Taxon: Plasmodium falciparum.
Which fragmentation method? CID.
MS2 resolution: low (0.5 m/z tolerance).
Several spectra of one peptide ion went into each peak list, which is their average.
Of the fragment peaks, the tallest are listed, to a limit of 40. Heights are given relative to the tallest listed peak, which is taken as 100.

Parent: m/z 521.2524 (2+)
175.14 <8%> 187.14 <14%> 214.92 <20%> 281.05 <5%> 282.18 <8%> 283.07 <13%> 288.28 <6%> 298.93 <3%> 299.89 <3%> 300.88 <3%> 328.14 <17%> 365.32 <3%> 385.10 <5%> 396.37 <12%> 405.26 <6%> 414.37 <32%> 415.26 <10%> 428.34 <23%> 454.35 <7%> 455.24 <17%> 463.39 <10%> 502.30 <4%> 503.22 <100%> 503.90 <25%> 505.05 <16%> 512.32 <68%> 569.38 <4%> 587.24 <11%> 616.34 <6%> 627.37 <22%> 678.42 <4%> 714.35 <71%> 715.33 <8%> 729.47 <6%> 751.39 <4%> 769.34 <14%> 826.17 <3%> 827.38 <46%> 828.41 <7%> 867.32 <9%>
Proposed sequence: DVLSTAS[Phospho]IR
Match confidence: 0.98
Chemical formula: C40H73N12O18P | Intensity explained: 63% | Cleavages seen: 6 of 8 | Order not fixed by the main ion series: D1-V2, T5-A6
Peak assignments:
714.35: y6
512.32: prec-H2O^2
827.38: y7
414.37: y7^2
428.34: y4-H3PO4
627.37: y5
214.92: y4-H3PO4^2 or b2
328.14: b3
455.24: y3
187.14: a2
769.34: b8-H3PO4
587.24: b6
867.32: b8
175.14: y1
715.33: y6 13C
288.28: y2
616.34: y6-H3PO4
729.47: y7-H3PO4
405.26: y7-H2O^2
569.38: b6-H2O
365.32: y7-H3PO4^2